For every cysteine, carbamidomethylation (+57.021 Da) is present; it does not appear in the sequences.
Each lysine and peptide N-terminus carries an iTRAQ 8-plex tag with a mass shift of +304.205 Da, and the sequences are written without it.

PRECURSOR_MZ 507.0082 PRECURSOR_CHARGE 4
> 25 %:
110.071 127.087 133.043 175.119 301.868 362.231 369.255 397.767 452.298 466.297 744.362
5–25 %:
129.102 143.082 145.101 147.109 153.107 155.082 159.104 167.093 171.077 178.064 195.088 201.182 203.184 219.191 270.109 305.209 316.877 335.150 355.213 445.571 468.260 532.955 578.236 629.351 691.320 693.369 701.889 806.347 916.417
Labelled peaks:
m/z 175.12: y1
m/z 335.15: y2
m/z 578.24: y4
m/z 691.32: y5
m/z 806.35: y6
m/z 369.26: b1(2+)
m/z 397.77: b2(2+)
m/z 466.30: b3(2+)
m/z 445.57: b6(3+)
m/z 110.07: imm. H
m/z 133.04: imm. C(cam)
Proposed peptides: {"KGHCQDINECR": 0.99}
PTMs: only the fixed ones; Elemental formula: C68[13C]14H137N27[15N]2O26S2; Bond coverage: 8 of 10; Order not shown by the fragments: C4-Q5, N8-E9

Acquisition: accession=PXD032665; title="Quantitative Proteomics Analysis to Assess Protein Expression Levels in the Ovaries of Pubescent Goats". The biological source of the sample is Capra hircus. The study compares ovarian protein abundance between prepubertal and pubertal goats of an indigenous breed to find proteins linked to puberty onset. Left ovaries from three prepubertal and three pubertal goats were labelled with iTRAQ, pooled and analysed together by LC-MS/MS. Recorded for this sample: strain: Anhui white goat; material: ovary; itraq mix: prepubertal and pubertal ovaries. Proteins were cut into peptides with trypsin. Source instrument: Q Exactive HF.